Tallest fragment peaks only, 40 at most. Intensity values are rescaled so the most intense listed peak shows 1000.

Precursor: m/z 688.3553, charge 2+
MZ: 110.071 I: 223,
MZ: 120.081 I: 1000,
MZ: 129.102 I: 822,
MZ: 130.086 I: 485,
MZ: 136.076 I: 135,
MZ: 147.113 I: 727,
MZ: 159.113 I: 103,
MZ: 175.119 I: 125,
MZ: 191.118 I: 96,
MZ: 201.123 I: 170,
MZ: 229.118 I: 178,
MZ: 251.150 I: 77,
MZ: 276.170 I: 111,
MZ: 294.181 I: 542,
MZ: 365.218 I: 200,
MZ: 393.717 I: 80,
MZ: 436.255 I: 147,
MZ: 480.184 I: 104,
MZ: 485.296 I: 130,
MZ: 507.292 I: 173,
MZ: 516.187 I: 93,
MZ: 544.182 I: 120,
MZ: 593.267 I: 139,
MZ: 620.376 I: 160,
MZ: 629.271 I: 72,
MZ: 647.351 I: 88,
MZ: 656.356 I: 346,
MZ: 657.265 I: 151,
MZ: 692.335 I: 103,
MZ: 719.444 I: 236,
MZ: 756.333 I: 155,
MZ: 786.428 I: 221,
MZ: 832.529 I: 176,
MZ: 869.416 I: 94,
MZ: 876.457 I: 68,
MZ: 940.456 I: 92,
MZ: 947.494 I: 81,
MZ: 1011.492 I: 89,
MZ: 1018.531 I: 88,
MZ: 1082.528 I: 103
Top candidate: GSM[+15.9949]DHLVIAAAFK
Probability: 0.99
Chemical formula: C61H98N16O18S
Precursor error: -0.4 ppm
Matched intensity: 86%
Bond coverage: 9 of 12
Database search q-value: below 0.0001
Protein: Exported protein (VSAL_I2192, B6EIK7)
Position in protein: 165-177
Protein's organism: Aliivibrio salmonicida
Fragment ions:
imm. H: 110.071
imm. F: 120.081
y(1)-H2O: 129.102
y(1)-NH3: 130.086
y(1): 147.113
int(HL): 251.150
y(2)-H2O: 276.170
y(2): 294.181
y(3): 365.218
y(4): 436.255
b(5)-CH4SO: 480.184
y(9)(2+): 485.296
y(5): 507.292
a(5): 516.187
b(5): 544.182
b(6)-CH4SO: 593.267
y(6): 620.376
a(6): 629.271
precursor-CH4SO(2+): 656.356
b(6): 657.265
b(7)-CH4SO: 692.335
y(7): 719.444
b(7): 756.333
y(8): 832.529
b(8): 869.416
b(9)-CH4SO: 876.457
b(9): 940.456
b(10)-CH4SO: 947.494
b(10): 1011.492
b(11)-CH4SO: 1018.531
b(11): 1082.528

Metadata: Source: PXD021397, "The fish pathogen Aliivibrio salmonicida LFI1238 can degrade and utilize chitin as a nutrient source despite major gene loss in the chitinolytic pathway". The biological source of the sample is Aliivibrio salmonicida LFI1238. Conditions of this sample: strain: LFI1238; medium: minimal medium with 1% beta-chitin as sole carbon source; time: mid-exponential phase. enzyme=trypsin. MS2 spectra: HCD, acquired on Q Exactive.